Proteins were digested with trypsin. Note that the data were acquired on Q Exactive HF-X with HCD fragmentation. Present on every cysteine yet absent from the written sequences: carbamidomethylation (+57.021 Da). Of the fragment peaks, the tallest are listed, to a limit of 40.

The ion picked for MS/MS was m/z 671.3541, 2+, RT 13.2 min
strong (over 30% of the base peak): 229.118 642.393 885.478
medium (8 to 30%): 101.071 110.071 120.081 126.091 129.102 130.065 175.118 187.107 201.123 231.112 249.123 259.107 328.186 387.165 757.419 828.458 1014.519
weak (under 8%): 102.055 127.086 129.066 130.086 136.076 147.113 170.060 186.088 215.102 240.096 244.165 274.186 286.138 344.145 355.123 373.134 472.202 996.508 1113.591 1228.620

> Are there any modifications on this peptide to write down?
Yes. To report: acetylation on K10.

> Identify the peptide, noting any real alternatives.
IDVEGADPTK[+42.0106]VR
Reliability: 99%

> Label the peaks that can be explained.
y1 +R at 175.12, y2 +V at 274.19, y5 +PTK[+42.0106] at 642.39, y6 +D at 757.42, y7 +A at 828.46, y8 +G at 885.48, y9 +E at 1014.52, y10 +V at 1113.59, y11 +D at 1228.62, b2 +ID at 229.12, b3 +V at 328.19, y9-H2O at 996.51, a2 at 201.12, int. GA-CO at 101.07, int. GA at 129.07, int. DV-CO at 187.11, int. DV at 215.10, int. VEG at 286.14, int. DVE at 344.15, int. EGAD at 373.13, immonium E at 102.06, immonium K(ac)-NH3 at 126.09

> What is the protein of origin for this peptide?
Translation initiation factor IF-2 (infB, Q8CJQ8), residues 641 to 652.

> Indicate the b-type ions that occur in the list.
b2 and b3.

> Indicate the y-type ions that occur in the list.
y1, y2, y5, y6, y7, y8, y9, y10 and y11.